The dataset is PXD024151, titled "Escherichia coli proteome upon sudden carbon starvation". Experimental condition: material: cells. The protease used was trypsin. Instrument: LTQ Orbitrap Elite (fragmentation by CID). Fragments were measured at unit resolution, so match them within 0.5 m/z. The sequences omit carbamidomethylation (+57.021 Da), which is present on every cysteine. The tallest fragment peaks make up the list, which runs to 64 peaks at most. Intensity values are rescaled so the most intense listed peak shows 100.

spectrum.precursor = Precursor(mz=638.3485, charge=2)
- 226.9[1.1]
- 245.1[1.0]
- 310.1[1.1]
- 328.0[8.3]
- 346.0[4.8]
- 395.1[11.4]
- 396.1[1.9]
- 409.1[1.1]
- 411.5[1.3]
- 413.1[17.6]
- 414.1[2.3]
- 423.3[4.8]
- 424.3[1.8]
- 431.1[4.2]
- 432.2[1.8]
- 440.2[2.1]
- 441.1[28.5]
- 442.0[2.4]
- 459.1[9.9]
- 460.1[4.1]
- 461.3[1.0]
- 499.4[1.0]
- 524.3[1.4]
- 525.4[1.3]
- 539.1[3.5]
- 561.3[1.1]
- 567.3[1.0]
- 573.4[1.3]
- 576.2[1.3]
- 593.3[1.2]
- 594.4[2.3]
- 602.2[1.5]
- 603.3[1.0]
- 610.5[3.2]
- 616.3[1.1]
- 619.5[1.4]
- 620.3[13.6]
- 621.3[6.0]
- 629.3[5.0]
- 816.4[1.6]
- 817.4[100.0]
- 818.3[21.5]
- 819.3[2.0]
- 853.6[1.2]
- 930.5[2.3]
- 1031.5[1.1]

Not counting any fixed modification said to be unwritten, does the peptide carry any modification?
The answer is no.

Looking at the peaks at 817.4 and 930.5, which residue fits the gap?
The spacing comes out at 113.1. That corresponds to leucine or isoleucine (L/I), residue mass 113.1.

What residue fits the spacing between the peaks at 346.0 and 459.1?
gap=113.1; residue=leucine or isoleucine (L/I); residue mass=113.1

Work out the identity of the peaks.
817.4 is y7 | 930.5 is y8 +I | 346.0 is b3 +EDT | 459.1 is b4 +I | 328.0 is b3-H2O | 441.1 is b4-H2O | 539.1 is b5-NH3 | 431.1 is a4 | 629.3 is precursor-H2O++ | 442.0 is b4-H2O M+1 | 818.3 is y7 M+1

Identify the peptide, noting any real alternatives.
EDTIPFLEALK - 99%

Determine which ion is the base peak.
At m/z 817.4 the ion is y7, which denotes the last 7 residues (PFLEALK), charge 1+.

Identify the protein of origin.
GMP/IMP nucleotidase YrfG (yrfG, P64636), residues 96 to 106.